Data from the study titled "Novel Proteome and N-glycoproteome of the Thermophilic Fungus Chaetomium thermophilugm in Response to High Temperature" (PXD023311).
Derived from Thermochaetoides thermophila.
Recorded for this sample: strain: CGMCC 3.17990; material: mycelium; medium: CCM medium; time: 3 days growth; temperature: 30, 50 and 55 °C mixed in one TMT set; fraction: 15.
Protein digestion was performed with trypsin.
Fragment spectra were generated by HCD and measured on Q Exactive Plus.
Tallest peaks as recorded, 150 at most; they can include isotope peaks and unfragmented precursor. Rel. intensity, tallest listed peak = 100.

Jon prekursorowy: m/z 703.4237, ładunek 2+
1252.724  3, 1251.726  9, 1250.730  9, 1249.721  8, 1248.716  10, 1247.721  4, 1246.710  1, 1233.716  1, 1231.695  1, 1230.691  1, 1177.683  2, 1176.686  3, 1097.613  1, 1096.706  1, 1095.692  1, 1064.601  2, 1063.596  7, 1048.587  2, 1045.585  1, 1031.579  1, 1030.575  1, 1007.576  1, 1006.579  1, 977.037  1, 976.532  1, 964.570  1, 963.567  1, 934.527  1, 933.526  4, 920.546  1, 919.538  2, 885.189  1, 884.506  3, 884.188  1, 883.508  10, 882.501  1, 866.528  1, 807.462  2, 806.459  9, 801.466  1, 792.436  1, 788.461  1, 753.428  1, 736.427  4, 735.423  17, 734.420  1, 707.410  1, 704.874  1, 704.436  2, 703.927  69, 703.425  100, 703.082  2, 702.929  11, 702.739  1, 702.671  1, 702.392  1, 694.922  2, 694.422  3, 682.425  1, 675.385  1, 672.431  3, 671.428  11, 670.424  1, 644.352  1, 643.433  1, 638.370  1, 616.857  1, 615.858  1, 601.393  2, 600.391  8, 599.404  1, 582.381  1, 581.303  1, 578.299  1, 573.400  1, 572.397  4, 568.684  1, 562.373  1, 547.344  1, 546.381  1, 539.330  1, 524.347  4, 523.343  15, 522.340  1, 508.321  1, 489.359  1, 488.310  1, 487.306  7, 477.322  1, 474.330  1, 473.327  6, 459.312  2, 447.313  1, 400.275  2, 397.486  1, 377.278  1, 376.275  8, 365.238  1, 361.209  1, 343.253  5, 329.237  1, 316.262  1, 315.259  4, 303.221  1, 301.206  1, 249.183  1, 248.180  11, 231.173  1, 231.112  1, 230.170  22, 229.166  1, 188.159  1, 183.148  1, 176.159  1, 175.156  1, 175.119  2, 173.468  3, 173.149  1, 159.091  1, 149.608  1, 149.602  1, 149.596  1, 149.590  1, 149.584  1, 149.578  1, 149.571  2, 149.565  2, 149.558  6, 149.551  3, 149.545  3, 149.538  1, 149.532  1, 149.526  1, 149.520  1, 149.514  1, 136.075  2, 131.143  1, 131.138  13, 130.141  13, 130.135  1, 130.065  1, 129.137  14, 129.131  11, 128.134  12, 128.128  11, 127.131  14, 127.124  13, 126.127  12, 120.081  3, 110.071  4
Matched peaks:
120.081  F immonium
126.127  tag reporter
127.124  tag reporter
127.131  tag reporter
128.128  tag reporter
128.134  tag reporter
129.131  tag reporter
129.137  tag reporter
130.135  tag reporter
130.141  tag reporter
131.138  tag reporter
131.143  tag reporter
230.170  whole tag
231.173  whole tag M+1
315.259  a1
316.262  a1 M+1
343.253  b1
376.275  y1
377.278  y1 M+1
400.275  b2
459.312  a3
487.306  b3
488.310  b3 M+1
523.343  y2
524.347  y2 M+1
572.397  a4
573.400  a4 M+1
582.381  b4-18
600.391  b4
601.393  b4 M+1
638.370  y3
643.433  a5
671.428  b5
672.431  b5 M+1
694.422  p-18^2
694.922  p-18^2 M+1
703.425  p^2
703.927  p^2 M+1
735.423  y4
736.427  y4 M+1
806.459  y5
807.462  y5 M+1
883.508  b7
884.506  b7 M+1
919.538  y6
920.546  y6 M+1
1006.579  y7
1007.576  y7 M+1
1030.575  b8
1031.579  b8 M+1
1045.585  y8-18
1063.596  y8
1064.601  y8 M+1
Assignment: (+229.16)-LGSIAPN(+0.98)FK(+229.16) 0.99
Molecular formula: C60[13C]8H110N12[15N]2O17
Precursor error: -3.8 ppm
Share of listed intensity explained: 73%
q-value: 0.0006
Protein match: Putative mitochondrial peroxiredoxin prx1 protein (CTHT_0047710, G0SAT5)
Position in protein: 12-20
Residues the ladder does not order: none